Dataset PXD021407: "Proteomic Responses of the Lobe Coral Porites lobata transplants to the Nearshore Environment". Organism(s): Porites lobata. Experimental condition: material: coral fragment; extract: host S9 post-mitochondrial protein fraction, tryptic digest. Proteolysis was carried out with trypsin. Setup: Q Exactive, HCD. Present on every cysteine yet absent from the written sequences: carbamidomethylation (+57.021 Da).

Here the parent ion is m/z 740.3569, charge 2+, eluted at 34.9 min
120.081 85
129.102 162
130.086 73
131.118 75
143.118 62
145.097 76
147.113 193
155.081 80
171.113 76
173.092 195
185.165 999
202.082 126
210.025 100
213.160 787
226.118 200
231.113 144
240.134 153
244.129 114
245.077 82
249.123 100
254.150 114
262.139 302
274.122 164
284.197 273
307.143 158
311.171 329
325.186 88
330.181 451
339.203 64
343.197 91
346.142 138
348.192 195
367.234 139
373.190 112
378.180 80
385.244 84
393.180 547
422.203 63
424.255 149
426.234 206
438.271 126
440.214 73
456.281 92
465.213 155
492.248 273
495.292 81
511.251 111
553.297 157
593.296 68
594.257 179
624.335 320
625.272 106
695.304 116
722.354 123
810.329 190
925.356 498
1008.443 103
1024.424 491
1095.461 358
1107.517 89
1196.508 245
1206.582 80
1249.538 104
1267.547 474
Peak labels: 129.10 y1-18 | 130.09 y1-17 | 143.12 internal VA-28 | 145.10 internal AT-28 | 147.11 y1 | 155.08 internal AT-18 | 171.11 internal VA | 173.09 internal AT | 185.17 a2 | 213.16 b2 | 226.12 internal ATA-18 | 244.13 internal ATA | 284.20 b3 | 307.14 y2 | 343.20 internal VATA | 367.23 b4-18 | 378.18 y3 | 385.24 b4 | 438.27 b5-18 | 456.28 b5 | 465.21 y4 | 594.26 y5 | 625.27 y12-18^2 | 695.30 y6 | 810.33 y7 | 925.36 y8 | 1024.42 y9 | 1095.46 y10 | 1196.51 y11 | 1249.54 y12-18 | 1267.55 y12
Possible sequences:
1. LVATAVDDTESACK (99%)
Calculated mass: 1478.6923 Da | Bonds covered: 12 of 13 | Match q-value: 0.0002 | Protein: Talin-1 (PLOB_00042157, A0ABN8PF72) | Residues: 773-786 | Observed mass: 1478.699 Da | Order not shown by the fragments: L1-V2